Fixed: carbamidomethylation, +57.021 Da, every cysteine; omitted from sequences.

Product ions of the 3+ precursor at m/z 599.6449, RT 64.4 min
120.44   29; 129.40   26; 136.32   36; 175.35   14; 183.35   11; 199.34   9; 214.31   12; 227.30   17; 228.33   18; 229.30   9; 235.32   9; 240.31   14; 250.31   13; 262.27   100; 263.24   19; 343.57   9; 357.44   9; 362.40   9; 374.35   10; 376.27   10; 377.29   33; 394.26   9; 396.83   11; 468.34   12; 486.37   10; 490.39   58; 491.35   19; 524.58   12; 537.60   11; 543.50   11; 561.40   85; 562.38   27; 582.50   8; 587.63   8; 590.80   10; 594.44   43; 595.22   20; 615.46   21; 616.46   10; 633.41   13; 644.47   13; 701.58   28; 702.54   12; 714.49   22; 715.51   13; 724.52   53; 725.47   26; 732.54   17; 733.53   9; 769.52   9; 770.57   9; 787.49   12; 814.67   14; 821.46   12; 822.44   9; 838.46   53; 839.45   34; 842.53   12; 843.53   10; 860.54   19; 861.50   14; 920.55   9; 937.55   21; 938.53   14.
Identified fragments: 175.35 -> y_1, 262.27 -> y_2, 377.29 -> y_3, 490.39 -> y_4, 561.40 -> y_5, 724.52 -> y_6, 838.46 -> y_7, 937.55 -> y_8, 486.37 -> b_4, 633.41 -> b_5, 732.54 -> b_6, 860.54 -> b_7, 537.60 -> b_9++, 468.34 -> b_4-H2O, 615.46 -> b_5-H2O, 842.53 -> b_7-H2O, 136.32 -> imm. Y, 491.35 -> y_4 isotope, 562.38 -> y_5 isotope, 616.46 -> b_5-H2O isotope, 725.47 -> y_6 isotope, 733.53 -> b_6 isotope, 839.45 -> y_7 isotope, 938.53 -> y_8 isotope
Top hit: EKLDFVQVNYALDSR
Confidence: 0.99
Mods: none
Calculated mass: 1795.9105 Da
Bond coverage: 11 of 14
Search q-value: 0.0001

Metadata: Sampled organism(s): Methylorubrum extorquens PA1. The sample: strain: PA1; material: bacterial cells; setting: in planta (Arabidopsis thaliana phyllosphere). Enzymatic digestion was performed using trypsin. MS2 spectra: HCD, acquired on Orbitrap Fusion. Fragment tolerance: 0.5 m/z.